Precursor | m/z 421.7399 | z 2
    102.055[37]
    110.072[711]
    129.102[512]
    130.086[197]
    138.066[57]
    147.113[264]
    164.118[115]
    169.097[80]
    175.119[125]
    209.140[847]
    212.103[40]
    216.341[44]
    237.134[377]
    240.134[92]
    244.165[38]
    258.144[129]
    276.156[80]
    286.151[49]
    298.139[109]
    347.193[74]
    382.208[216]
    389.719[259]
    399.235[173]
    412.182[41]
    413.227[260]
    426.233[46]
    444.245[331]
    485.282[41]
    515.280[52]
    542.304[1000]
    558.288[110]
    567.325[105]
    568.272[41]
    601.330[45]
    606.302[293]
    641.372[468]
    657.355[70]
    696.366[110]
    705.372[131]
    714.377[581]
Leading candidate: KGVNPAQ(deam)K (99%)
Mods: deamidation on Q7
Formula: C36H63N11O12
Error: -0.6 ppm
Bonds covered: 7 of 7
Residues whose order the peaks leave open: none
Matched peaks:
    102.055[37] (?)
    110.072[711] (?)
    129.102[512] (y1-H2O)
    130.086[197] (y1-NH3)
    138.066[57] (?)
    147.113[264] (y1)
    164.118[115] (?)
    169.097[80] (b2-NH3)
    175.119[125] (?)
    209.140[847] (?)
    212.103[40] (?)
    216.341[44] (?)
    237.134[377] (?)
    240.134[92] (b5-NH3^2+)
    244.165[38] (?)
    258.144[129] (y2-H2O)
    276.156[80] (y2)
    286.151[49] (?)
    298.139[109] (PAQ(deam) internal)
    347.193[74] (y3)
    382.208[216] (b4-NH3)
    389.719[259] (?)
    399.235[173] (b4)
    412.182[41] (NPAQ(deam) internal)
    413.227[260] (prec-NH3^2+)
    426.233[46] (y4-H2O)
    444.245[331] (y4)
    485.282[41] (?)
    515.280[52] (?)
    542.304[1000] (?)
    558.288[110] (y5)
    567.325[105] (b6)
    568.272[41] (?)
    601.330[45] (?)
    606.302[293] (?)
    641.372[468] (?)
    657.355[70] (y6)
    696.366[110] (b7)
    705.372[131] (?)
    714.377[581] (y7)

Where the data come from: Experimental condition: organism: microbial mat metagenome (Epsilon- and Gammaproteobacteria); material: filamentous microbial biofilm; setting: shallow-water marine gas vent, about 3 m depth; extract: total protein, Laemmli buffer and urea, in-gel trypsin digest; method: label-free nanoLC-MS/MS, C18, Q Exactive HF, data-dependent acquisition. Enzymatic digestion was performed using trypsin.